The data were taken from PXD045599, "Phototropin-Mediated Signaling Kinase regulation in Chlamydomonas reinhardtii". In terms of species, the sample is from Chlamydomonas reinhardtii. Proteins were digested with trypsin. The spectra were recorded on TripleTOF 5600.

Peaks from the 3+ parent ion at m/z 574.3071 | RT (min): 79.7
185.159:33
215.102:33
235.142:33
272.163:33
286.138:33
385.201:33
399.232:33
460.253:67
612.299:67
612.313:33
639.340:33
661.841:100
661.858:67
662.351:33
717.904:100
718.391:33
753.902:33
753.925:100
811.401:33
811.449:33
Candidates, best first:
  VDAIVYLVDSADRER (90%)
Modified residues: none
Theoretical neutral mass: 1719.8792 Da
Error: +11.8 ppm
Share of listed intensity explained: 38%
Cleavages seen: 5 of 14
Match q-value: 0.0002
From protein: Uncharacterized protein (CHLRE_11g468300v5, A8JC30)
Location: 88-102
Species: Chlamydomonas reinhardtii
Neutral mass: 1719.899 Da
Residues the ladder does not order: Y6-R15
Assigned peaks: 215.102 -> b2, 286.138 -> b3, 399.232 -> b4, 612.299 -> y10^2+, 661.841 -> y11^2+, 718.391 -> y12^2+, 753.902 -> y13^2+, 811.401 -> y14^2+